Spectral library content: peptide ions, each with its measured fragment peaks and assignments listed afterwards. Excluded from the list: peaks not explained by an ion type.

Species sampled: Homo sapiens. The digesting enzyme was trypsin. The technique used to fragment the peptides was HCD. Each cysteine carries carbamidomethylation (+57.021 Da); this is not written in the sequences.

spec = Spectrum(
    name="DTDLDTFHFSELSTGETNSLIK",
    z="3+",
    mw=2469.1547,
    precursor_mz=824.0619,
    mz=[102.055, 110.071, 120.081, 129.102, 130.086, 147.113, 159.077, 189.087, 199.072, 201.124, 216.098, 217.082, 229.118, 257.139, 260.197, 285.135, 314.099, 332.109, 344.147, 373.282, 386.184, 417.197, 460.314, 501.210, 560.218, 574.357, 675.405, 804.450, 843.458, 861.470, 944.507, 945.402, 962.516, 1031.541, 1049.549, 1092.463, 1162.634, 1179.500, 1290.529, 1308.540, 1421.627],
    intensity=[46, 149, 81, 92, 156, 353, 88, 938, 516, 218, 51, 614, 81, 50, 211, 131, 589, 818, 71, 90, 46, 61, 99, 162, 84, 117, 379, 243, 79, 1000, 74, 97, 438, 71, 522, 157, 101, 54, 93, 228, 62],
    ann=["immonium E", "immonium H", "immonium F", "y1-H2O", "y1-NH3", "y1", "TG internal", "a2", "b2-H2O", "LS internal", "TN internal", "b2", "DL internal", "FH-CO internal", "y2", "FH internal", "b3-H2O", "b3", "DLD internal", "y3", "TFH internal", "SELS internal", "y4", "DTFH internal", "b5", "y5", "y6", "y7", "y8-H2O", "y8", "y9-H2O", "b8", "y9", "y10-H2O", "y10", "b9", "y11", "b10", "b11-H2O", "b11", "b12"]
)
P(correct): 0.99

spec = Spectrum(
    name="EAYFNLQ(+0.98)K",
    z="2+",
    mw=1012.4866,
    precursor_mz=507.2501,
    mz=[120.081, 129.102, 130.086, 136.076, 147.113, 173.092, 183.076, 200.139, 201.087, 215.138, 228.134, 243.133, 258.145, 262.118, 276.155, 283.144, 311.138, 346.139, 357.176, 375.203, 389.239, 407.211, 425.182, 485.271, 486.256, 503.282, 538.263, 633.324, 650.351, 720.333, 813.411],
    intensity=[435, 103, 94, 1000, 163, 140, 133, 42, 35, 11, 100, 24, 196, 148, 134, 180, 43, 42, 54, 53, 140, 23, 77, 14, 123, 467, 12, 51, 468, 24, 110],
    ann=["immonium F", "y1-H2O", "y1-NH3", "immonium Y", "y1", "a2", "b2-H2O", "NL-CO internal", "b2", "LQ(+0.98)-CO internal", "NL internal", "LQ(+0.98) internal", "y2-H2O", "FN internal", "y2", "YF-CO internal", "YF internal", "b3-H2O", "NLQ(+0.98) internal", "FNL internal", "y3", "y6²⁺", "YFN internal", "y4-H2O", "y4-NH3", "y4", "YFNL internal", "y5-NH3", "y5", "b6-H2O", "y6"]
)
P(correct): 0.99